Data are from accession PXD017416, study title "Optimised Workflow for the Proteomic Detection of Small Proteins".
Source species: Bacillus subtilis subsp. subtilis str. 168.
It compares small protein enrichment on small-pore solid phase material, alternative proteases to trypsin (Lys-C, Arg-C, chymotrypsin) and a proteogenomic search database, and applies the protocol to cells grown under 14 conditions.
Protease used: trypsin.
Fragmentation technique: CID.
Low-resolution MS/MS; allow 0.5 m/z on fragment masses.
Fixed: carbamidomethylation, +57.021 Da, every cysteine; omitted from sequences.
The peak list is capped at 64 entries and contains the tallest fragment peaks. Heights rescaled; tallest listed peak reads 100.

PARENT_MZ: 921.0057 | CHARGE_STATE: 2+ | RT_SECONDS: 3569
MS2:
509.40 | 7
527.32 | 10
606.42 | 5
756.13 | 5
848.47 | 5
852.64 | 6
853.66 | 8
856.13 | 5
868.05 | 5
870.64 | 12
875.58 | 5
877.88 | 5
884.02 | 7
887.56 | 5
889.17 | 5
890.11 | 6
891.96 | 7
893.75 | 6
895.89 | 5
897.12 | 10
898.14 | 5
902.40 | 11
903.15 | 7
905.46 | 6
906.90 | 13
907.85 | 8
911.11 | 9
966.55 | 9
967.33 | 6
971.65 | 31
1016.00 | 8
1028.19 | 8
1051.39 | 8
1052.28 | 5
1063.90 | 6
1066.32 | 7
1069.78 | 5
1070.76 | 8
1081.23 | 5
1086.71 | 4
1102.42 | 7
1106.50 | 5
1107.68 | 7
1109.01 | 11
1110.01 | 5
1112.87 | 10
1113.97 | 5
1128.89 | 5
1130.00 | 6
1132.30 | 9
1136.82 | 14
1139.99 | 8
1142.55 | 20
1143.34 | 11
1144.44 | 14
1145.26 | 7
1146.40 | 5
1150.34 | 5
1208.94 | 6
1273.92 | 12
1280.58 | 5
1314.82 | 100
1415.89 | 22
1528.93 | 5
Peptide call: VNVLTPFVPAELIGEDK (probable, 90%)
Modified residues: none
Matched intensity: 36%
Bonds covered: 5 of 16
Residues whose order the peaks leave open: V1-V3, P6-F7, P9-K17
Peak labels:
ion	m/z
b5-18	509.40
b5	527.32
b6-18	606.42
b8-18	852.64
b8-17	853.66
b8	870.64
y9	971.65
y10	1070.76
y12	1314.82
y13	1415.89
y14	1528.93